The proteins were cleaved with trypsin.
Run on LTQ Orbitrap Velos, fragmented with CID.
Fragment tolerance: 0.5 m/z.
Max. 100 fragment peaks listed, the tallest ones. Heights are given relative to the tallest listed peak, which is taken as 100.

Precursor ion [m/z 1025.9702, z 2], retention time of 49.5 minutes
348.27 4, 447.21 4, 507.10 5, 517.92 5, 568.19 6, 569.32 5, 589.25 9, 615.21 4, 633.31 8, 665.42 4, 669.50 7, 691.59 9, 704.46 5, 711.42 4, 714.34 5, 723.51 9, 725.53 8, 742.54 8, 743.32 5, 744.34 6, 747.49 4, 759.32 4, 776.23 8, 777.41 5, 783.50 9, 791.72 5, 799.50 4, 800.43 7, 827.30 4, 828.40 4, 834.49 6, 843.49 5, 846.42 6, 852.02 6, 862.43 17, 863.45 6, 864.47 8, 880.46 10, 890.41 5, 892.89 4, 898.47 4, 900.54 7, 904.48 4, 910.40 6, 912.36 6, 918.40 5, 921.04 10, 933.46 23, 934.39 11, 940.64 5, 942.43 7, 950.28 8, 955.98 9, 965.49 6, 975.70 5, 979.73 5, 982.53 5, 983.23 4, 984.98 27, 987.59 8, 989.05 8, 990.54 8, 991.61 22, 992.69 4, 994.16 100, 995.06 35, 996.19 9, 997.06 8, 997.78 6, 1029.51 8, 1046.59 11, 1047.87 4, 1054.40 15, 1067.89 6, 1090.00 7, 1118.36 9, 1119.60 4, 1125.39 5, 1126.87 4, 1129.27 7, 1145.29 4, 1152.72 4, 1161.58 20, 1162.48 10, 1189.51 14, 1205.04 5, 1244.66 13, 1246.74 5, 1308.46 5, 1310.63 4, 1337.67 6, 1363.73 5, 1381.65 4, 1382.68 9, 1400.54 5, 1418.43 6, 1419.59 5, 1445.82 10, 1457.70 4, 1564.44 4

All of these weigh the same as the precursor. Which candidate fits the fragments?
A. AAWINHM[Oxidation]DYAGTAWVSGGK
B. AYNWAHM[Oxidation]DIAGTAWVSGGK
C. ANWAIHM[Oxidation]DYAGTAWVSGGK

Option B. b and y ions matched to peaks: 12 for A, 20 for B and 12 for C.

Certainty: 99%
Explained peaks:
| m/z | ion |
|---|---|
| 933.46 | y10 |
| 1161.58 | y12 |
| 862.43 | y9 |
| 1189.51 | b10 |
| 1046.59 | y11 |
| 934.39 | y10 isotope |
| 1162.48 | y12 isotope |
| 1445.82 | y14 |
| 723.51 | y14++ |
| 1118.36 | b9 |
| 589.25 | b5-NH3 |
| 1029.51 | y11-NH3 |
| 990.54 | y18++ |
| 633.31 | y6 |
| 863.45 | y9 isotope |
| 743.32 | b6 |
| 1400.54 | b13-H2O |
| 704.46 | y7 |
| 890.41 | b7 |
| 447.21 | y5 |
| 348.27 | y4 |